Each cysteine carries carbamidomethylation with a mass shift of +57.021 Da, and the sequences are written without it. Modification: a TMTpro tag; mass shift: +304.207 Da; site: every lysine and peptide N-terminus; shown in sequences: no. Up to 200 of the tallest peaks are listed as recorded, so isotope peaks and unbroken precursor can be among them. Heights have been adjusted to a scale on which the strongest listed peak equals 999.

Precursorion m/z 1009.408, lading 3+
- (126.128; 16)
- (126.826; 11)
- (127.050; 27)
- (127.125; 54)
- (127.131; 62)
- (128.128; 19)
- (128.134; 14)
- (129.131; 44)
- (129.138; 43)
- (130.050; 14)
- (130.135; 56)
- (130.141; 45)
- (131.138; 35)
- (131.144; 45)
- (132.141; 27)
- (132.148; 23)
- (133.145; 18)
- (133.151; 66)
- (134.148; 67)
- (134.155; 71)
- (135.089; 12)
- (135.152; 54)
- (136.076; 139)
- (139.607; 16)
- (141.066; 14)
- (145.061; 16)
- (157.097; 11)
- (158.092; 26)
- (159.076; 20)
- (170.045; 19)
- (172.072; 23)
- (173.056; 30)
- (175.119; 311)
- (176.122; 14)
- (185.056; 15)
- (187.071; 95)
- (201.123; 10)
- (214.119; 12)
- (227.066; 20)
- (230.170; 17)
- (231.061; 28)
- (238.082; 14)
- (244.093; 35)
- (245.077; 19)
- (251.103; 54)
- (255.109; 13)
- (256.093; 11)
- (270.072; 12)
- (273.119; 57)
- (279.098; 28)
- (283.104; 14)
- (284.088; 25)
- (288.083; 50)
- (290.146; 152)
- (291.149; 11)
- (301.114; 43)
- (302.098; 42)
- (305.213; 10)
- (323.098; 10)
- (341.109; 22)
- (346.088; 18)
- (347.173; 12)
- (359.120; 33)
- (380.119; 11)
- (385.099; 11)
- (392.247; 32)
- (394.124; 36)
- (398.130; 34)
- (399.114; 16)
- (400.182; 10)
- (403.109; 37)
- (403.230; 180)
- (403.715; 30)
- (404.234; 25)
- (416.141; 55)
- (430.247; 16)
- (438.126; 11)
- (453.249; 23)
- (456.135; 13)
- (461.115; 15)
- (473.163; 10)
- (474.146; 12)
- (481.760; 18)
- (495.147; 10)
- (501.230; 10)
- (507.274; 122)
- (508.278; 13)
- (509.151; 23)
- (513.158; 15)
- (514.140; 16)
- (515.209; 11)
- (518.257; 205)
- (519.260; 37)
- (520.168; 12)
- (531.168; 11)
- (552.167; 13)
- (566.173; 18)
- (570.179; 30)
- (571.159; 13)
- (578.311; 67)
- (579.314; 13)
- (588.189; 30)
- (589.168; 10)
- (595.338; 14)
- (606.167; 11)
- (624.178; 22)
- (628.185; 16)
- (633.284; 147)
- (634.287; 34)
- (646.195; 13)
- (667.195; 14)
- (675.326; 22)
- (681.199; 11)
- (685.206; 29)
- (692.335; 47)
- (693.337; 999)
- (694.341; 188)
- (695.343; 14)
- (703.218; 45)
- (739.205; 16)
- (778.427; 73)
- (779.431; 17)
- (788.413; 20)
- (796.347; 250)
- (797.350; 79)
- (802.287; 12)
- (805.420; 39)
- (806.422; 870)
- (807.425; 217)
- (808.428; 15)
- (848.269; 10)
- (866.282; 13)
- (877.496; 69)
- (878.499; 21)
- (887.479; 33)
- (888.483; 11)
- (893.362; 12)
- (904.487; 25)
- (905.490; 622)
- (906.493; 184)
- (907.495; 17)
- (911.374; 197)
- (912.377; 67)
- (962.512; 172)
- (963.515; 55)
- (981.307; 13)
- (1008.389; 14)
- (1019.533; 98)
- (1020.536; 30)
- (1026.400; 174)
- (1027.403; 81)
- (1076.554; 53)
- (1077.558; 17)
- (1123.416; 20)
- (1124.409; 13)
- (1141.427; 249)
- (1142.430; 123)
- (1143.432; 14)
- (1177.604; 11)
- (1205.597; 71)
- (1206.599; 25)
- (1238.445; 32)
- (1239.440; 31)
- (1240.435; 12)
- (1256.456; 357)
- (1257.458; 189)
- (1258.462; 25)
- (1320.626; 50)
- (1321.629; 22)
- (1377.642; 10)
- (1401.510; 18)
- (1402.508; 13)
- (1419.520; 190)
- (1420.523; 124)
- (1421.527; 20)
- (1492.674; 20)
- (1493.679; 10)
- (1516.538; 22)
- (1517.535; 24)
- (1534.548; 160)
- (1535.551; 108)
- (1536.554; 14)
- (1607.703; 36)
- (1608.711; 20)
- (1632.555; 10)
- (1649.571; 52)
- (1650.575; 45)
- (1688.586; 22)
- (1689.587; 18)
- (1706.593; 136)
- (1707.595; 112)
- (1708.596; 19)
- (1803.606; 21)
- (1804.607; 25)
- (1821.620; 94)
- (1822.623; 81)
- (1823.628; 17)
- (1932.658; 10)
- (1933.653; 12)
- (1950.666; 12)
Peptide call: SDADLVGGGEDGDDYDDDDYDDIDR
Chance of being right: 99%
PTMs: only the fixed ones; Formula: C116[13C]7H177N29[15N]2O58; Calculated monoisotopic mass: 3025.2029 Da; Matched intensity: 90%; Protein: Receptor-type tyrosine-protein phosphatase zeta (Ptprz1, B9EKR1); Precursor neutral mass: 3025.202 Da; Order not fixed by the main ion series: none
Fragment ions:
* 126.128 = reporter
* 127.125 = reporter
* 127.131 = reporter
* 128.128 = reporter
* 128.134 = reporter
* 129.131 = reporter
* 129.138 = reporter
* 130.135 = reporter
* 130.141 = reporter
* 131.138 = reporter
* 131.144 = reporter
* 132.141 = reporter
* 132.148 = reporter
* 133.145 = reporter
* 133.151 = reporter
* 134.148 = reporter
* 134.155 = reporter
* 135.152 = reporter
* 136.076 = imm. Y
* 145.061 = int. DG-CO
* 157.097 = int. VG
* 158.092 = y1-NH3
* 159.076 = int. DA-CO
* 172.072 = int. GGG
* 173.056 = int. DG
* 175.119 = y1
* 176.122 = y1 isotope
* 187.071 = int. DA
* 214.119 = int. VGG
* 227.066 = int. ED-H2O
* 231.061 = int. DD
* 244.093 = int. GGE
* 245.077 = int. ED
* 251.103 = int. DY-CO
* 273.119 = y2-NH3
* 279.098 = int. DY
* 288.083 = int. DGD
* 290.146 = y2
* 291.149 = y2 isotope
* 301.114 = int. GGGE
* 302.098 = int. DAD
* 305.213 = intact tag
* 346.088 = int. DDD
* 359.120 = int. GGED
* 392.247 = b1
* 394.124 = int. DDY
* 403.109 = int. DGDD
* 403.230 = y3
* 404.234 = y3 isotope
* 461.115 = int. DDDD
* 501.230 = y4-NH3
* 507.274 = b2
* 508.278 = b2 isotope
* 509.151 = int. DDYD
* 518.257 = y4
* 519.260 = y4 isotope
* 578.311 = b3
* 579.314 = b3 isotope
* 633.284 = y5
* 634.287 = y5 isotope
* 675.326 = b4-H2O
* 693.337 = b4
* 694.341 = b4 isotope
* 695.343 = b4 2nd isotope
* 778.427 = a5
* 779.431 = a5 isotope
* 788.413 = b5-H2O
* 796.347 = y6
* 797.350 = y6 isotope
* 806.422 = b5
* 807.425 = b5 isotope
* 808.428 = b5 2nd isotope
* 877.496 = a6
* 878.499 = a6 isotope
* 887.479 = b6-H2O
* 888.483 = b6-H2O isotope
* 893.362 = y7-H2O
* 905.490 = b6
* 906.493 = b6 isotope
* 907.495 = b6 2nd isotope
* 911.374 = y7
* 912.377 = y7 isotope
* 962.512 = b7
* 963.515 = b7 isotope
* 1019.533 = b8
* 1020.536 = b8 isotope
* 1026.400 = y8
* 1027.403 = y8 isotope
* 1076.554 = b9
* 1077.558 = b9 isotope
* 1123.416 = y9-H2O
* 1141.427 = y9
* 1142.430 = y9 isotope
* 1143.432 = y9 2nd isotope
* 1177.604 = a10
* 1205.597 = b10
* 1206.599 = b10 isotope
* 1238.445 = y10-H2O
* 1239.440 = y10-H2O isotope
* 1240.435 = y10-H2O 2nd isotope
* 1256.456 = y10
* 1257.458 = y10 isotope
* 1258.462 = y10 2nd isotope
* 1320.626 = b11
* 1321.629 = b11 isotope
* 1377.642 = b12
* 1401.510 = y11-H2O
* 1402.508 = y11-H2O isotope
* 1419.520 = y11
* 1420.523 = y11 isotope
* 1421.527 = y11 2nd isotope
* 1492.674 = b13
* 1493.679 = b13 isotope
* 1516.538 = y12-H2O
* 1517.535 = y12-H2O isotope
* 1534.548 = y12
* 1535.551 = y12 isotope
* 1536.554 = y12 2nd isotope
* 1607.703 = b14
* 1608.711 = b14 isotope
* 1632.555 = y13-NH3
* 1649.571 = y13
* 1650.575 = y13 isotope
* 1688.586 = y14-H2O
* 1689.587 = y14-H2O isotope
* 1706.593 = y14
* 1707.595 = y14 isotope
* 1708.596 = y14 2nd isotope
* 1803.606 = y15-H2O
* 1804.607 = y15-H2O isotope
* 1821.620 = y15
* 1822.623 = y15 isotope
* 1823.628 = y15 2nd isotope
* 1932.658 = y16-H2O
* 1933.653 = y16-H2O isotope
* 1950.666 = y16

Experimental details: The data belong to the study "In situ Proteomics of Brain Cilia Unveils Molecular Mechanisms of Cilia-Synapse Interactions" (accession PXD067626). Species: Mus musculus. The sample: extract: streptavidin-enriched biotinylated proteins; fraction: fraction 1. Digestion: trypsin. Fragmentation mode: HCD.